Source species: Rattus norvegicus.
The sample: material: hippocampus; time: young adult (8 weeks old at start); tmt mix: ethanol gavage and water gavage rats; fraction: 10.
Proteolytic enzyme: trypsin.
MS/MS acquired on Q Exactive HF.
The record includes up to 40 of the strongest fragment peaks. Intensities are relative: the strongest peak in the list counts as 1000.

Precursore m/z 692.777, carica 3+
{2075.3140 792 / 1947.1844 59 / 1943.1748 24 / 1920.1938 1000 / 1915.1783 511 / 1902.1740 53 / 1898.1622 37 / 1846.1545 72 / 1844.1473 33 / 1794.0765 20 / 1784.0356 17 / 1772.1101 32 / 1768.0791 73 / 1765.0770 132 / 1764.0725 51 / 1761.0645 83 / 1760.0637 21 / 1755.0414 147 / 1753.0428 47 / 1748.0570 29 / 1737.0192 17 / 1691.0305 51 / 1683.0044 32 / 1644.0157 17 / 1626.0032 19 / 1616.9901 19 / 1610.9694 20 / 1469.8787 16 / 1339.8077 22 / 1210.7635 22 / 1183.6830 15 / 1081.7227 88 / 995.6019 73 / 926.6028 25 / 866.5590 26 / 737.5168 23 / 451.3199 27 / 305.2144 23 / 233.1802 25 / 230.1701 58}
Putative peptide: (tmtpro)-K(tmtpro)EEPTK(tmtpro)K(tmtpro)
Confidence: 90%
Competing matches: nothing close
Calculated mass: 2075.3097 Da
Backbone bonds with an ion: 4 of 6
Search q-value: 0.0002
Protein's organism: Rattus norvegicus
Residues whose order the peaks leave open: P4-K6
Fragment matches:
m/z 305.2144: cleaved tag
m/z 451.3199: y1
m/z 737.5168: b1
m/z 866.5590: b2
m/z 995.6019: b3
m/z 1081.7227: y4
m/z 1210.7635: y5
m/z 1339.8077: y6
m/z 1626.0032: b6